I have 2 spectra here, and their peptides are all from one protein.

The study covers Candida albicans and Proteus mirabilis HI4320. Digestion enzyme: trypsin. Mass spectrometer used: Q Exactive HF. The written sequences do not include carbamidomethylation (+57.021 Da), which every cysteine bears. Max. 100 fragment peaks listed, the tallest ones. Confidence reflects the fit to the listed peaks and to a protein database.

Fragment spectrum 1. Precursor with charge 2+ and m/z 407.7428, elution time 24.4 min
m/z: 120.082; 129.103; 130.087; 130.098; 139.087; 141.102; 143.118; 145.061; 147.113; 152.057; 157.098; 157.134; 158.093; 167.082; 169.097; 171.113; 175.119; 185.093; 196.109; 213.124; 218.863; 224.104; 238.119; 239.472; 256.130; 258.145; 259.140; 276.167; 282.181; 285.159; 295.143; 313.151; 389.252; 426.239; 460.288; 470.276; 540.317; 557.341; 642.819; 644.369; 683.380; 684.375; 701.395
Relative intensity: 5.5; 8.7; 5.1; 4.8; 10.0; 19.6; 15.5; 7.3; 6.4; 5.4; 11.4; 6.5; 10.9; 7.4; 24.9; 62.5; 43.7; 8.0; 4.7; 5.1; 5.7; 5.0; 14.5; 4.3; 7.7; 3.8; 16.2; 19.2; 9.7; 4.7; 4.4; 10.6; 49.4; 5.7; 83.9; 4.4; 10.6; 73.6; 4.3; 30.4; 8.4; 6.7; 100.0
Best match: IGSPAITR
P(correct): 99%
Fragment ions:
* 175.119 = y1
* 276.167 = y2
* 389.252 = y3
* 460.288 = y4
* 557.341 = y5
* 644.369 = y6
* 701.395 = y7
* 171.113 = b2
* 258.145 = b3
* 426.239 = b5
* 158.093 = y1-NH3
* 259.140 = y2-NH3
* 540.317 = y5-NH3
* 683.380 = y7-H2O
* 684.375 = y7-NH3
* 143.118 = a2
* 141.102 = int(PA-CO)
* 145.061 = int(GS)
* 157.098 = int(SP-CO)
* 167.082 = int(SP-H2O)
* 169.097 = int(PA)
* 185.093 = int(SP)
* 238.119 = int(SPA-H2O)
* 256.130 = int(SPA)
* 282.181 = int(PAI)
* 313.151 = int(GSPA)

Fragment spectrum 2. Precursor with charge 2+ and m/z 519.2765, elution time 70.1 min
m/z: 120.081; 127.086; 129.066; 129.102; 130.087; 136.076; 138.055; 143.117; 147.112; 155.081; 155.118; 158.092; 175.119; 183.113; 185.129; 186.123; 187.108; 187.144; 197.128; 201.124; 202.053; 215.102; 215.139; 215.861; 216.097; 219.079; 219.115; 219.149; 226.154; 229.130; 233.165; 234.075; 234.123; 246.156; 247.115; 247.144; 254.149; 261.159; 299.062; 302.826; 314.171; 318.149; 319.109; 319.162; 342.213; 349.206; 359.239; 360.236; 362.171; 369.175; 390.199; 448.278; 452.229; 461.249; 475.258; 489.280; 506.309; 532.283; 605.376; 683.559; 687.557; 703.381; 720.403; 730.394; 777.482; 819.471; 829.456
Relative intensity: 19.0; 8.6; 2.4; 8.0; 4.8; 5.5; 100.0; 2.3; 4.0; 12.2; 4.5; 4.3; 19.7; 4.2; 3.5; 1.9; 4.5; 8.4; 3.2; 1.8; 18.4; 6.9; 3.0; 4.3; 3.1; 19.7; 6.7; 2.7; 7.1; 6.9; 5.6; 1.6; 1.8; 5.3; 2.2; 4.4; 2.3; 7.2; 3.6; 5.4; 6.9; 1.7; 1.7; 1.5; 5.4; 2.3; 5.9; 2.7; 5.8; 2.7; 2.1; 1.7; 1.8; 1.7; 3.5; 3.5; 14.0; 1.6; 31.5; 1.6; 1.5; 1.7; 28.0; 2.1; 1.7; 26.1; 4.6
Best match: AM[Oxidation]VDVFLAR
P(correct): 99%
Fragment ions:
* 175.119 = y1
* 246.156 = y2
* 359.239 = y3
* 506.309 = y4
* 605.376 = y5
* 720.403 = y6
* 819.471 = y7
* 219.079 = b2
* 318.149 = b3
* 158.092 = y1-NH3
* 229.130 = y2-NH3
* 342.213 = y3-NH3
* 489.280 = y4-NH3
* 703.381 = y6-NH3
* 155.081 = b2-CH4SO
* 254.149 = b3-CH4SO
* 369.175 = b4-CH4SO
* 314.171 = int(VDV)
* 362.171 = int(DVF)
* 475.258 = int(DVFL)
* 120.081 = imm(F)

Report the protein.
Serine hydroxymethyltransferase (glyA, B4EZV5, Proteus mirabilis).

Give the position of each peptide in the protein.
AMVDVFLAR (297-305), IGSPAITR (364-371).

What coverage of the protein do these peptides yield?
17 of 417 residues (4%).